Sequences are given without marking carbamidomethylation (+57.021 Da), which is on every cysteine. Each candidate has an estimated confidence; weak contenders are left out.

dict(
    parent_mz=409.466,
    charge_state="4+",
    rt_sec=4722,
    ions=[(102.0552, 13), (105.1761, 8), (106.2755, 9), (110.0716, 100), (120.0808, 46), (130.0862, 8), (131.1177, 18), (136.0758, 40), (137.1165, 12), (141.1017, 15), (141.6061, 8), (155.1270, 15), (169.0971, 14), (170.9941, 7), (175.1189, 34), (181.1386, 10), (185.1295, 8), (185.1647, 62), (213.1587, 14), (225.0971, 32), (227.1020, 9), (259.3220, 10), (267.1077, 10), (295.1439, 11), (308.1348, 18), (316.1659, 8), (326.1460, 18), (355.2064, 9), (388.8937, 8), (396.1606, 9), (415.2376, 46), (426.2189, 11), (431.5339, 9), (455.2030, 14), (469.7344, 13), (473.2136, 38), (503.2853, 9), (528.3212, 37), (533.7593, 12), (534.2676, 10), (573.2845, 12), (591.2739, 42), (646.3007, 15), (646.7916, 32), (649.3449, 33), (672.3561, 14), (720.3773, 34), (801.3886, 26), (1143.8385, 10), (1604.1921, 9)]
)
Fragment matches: y1 175.12 | y3 426.22 | y4 573.28 | y5 672.36 | y6 801.39 | y7++ 469.73 | y9++ 533.76 | y10++ 591.27 | b2 213.16 | y11-H2O++ 646.30 | y11-NH3++ 646.79 | a2 185.16 | int(HE) 267.11 | Imm-E 102.06 | Imm-H 110.07 | Imm-F 120.08
Ranked matches: {"IVLQN(deam)GAHEVFNHR": "99%"}
Modified residues: deamidation on N5
Elemental formula: C72H111N23O21
Explained intensity: 45%
Cleavages seen: 9 of 13
Protein: Quinone oxidoreductase (CRYZ, Q08257)
Position in protein: 188-201
Species: Homo sapiens

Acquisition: The sample comes from Homo sapiens. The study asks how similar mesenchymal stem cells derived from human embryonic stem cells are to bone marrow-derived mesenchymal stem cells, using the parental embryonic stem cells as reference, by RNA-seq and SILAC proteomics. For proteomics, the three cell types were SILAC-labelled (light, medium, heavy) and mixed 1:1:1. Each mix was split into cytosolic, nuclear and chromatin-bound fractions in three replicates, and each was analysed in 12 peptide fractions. The sample: material: cultured cells; method: SILAC triplex (light, medium, heavy), Q Exactive HCD DDA; mixed cell types: embryonic stem cells, embryonic stem cell-derived MSC, bone marrow-derived MSC; extract: cytosolic protein fraction; fraction: 7. Digestion: trypsin. Fragmentation was carried out by HCD.